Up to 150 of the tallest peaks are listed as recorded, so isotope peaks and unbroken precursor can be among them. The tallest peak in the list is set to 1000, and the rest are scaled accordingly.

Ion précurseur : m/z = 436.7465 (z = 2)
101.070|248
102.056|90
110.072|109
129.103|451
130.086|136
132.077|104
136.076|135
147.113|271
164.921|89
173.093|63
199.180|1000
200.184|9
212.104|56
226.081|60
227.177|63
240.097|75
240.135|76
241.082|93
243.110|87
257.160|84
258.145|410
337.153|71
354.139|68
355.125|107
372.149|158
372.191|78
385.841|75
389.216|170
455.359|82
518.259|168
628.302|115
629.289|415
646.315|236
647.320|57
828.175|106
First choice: LLQENQK
Reliability: 0.98
Modifications: none
Chemical formula: C37H65N11O13
Calculated mass: 871.4763 Da
Intensity explained: 73%
Bonds covered: 4 of 6
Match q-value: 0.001
Observed mass: 871.478 Da
Order not shown by the fragments: N5-Q6
Ions assigned: 147.113 [y1], 389.216 [y3], 518.259 [y4], 646.315 [y5], 227.177 [b2], 129.103 [y1-18], 130.086 [y1-17], 257.160 [y2-18], 258.145 [y2-17], 372.191 [y3-17], 628.302 [y5-18], 629.289 [y5-17], 199.180 [a2], 243.110 [int. NQ], 101.070 [immonium Q], 102.056 [immonium E], 200.184 [a2 iso1], 647.320 [y5 iso1]

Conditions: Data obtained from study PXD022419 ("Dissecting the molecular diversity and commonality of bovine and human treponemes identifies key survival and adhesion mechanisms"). Sample details: material: cell pellet. The protein sample was treated with trypsin for digestion. Mass spectrometer: Q Exactive.